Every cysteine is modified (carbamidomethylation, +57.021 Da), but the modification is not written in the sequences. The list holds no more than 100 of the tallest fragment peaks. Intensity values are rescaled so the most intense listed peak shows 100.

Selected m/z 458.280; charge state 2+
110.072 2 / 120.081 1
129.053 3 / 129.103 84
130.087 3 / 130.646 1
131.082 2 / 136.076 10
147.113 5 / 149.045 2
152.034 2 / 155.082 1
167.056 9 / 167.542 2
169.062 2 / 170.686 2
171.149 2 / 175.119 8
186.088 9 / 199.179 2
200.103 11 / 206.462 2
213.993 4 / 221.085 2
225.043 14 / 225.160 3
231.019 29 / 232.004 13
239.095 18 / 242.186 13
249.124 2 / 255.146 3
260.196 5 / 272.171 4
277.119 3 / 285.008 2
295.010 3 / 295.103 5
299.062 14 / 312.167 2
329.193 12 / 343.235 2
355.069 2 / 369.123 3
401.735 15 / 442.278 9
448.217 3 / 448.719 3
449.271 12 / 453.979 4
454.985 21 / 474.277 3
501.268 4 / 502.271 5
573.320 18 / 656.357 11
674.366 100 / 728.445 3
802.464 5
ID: LKTMLGPR
Match probability: 90%
Alternatives: none in contention
Theoretical neutral mass: 914.5372 Da
Matched intensity: 41%
Cleavages seen: 7 of 7
From protein: mRNA-capping enzyme (RNGTT, O60942)
Taxon: Homo sapiens
Observed mass: 914.545 Da
Residues whose order the peaks leave open: none
Peak annotations: y6 = 674.366, y5 = 573.320, y7^2 = 401.735, b2 = 242.186, parent-H2O^2 = 449.271, y3 = 329.193, y6-H2O = 656.357, y4 = 442.278, y1 = 175.119, y7 = 802.464, y2 = 272.171, b2-NH3 = 225.160, y2-NH3 = 255.146, b4 = 474.277, y3-NH3 = 312.167, b3 = 343.235, GP internal = 155.082

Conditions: Organism(s): Homo sapiens. The method of fragmentation was HCD.